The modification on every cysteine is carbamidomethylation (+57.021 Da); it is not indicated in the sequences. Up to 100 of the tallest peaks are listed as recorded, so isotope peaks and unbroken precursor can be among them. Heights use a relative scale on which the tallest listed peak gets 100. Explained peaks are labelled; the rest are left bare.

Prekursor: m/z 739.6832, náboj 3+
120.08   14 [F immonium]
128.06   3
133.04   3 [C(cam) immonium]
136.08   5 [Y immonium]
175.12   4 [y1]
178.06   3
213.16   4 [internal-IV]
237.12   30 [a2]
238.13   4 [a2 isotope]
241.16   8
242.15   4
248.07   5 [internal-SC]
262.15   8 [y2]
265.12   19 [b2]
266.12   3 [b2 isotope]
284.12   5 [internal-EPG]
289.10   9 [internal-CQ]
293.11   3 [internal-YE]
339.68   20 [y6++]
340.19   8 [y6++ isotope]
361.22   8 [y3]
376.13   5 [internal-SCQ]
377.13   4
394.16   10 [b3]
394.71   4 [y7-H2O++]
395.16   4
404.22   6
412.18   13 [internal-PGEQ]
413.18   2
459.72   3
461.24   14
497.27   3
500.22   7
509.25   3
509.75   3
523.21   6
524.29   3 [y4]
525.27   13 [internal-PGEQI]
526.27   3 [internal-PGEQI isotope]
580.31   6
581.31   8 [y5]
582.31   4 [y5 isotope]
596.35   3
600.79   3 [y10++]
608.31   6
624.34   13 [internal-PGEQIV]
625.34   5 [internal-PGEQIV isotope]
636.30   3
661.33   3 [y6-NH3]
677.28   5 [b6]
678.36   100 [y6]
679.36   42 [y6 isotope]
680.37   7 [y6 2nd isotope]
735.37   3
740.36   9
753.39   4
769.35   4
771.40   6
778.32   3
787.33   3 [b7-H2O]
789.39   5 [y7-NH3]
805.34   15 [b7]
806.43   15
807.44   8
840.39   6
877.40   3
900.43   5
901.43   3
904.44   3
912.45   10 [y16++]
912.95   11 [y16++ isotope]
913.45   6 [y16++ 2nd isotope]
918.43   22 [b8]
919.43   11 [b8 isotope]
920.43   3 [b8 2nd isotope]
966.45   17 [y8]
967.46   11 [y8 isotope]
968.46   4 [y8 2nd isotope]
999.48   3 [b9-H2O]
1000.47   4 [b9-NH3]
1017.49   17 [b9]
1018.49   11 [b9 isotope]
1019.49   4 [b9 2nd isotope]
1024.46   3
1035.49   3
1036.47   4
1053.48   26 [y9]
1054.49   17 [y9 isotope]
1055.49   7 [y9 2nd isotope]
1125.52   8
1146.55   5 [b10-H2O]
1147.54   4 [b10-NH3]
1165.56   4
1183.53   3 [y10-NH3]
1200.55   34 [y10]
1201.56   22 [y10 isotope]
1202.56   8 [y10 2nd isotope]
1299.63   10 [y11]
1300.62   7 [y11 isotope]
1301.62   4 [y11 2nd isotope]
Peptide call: TYEPGEQIVFSCQPGYVSR
Est. probability: 99%
Modifications: only the fixed ones; Calculated mass: 2216.0208 Da; Mass error: +3.1 ppm; Matched intensity: 79%; Residues whose order the peaks leave open: T1-Y2, P4-E6, C12-Q13
Looks chimeric with: GLAITFVSDENDAK/2 at m/z 740.37, with b3 242.15, y7 778.32, y8 877.40, y9 1024.46, y10 1125.52

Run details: The proteins were cleaved with trypsin. Acquisition details: instrument Orbitrap Fusion Lumos, fragmentation HCD.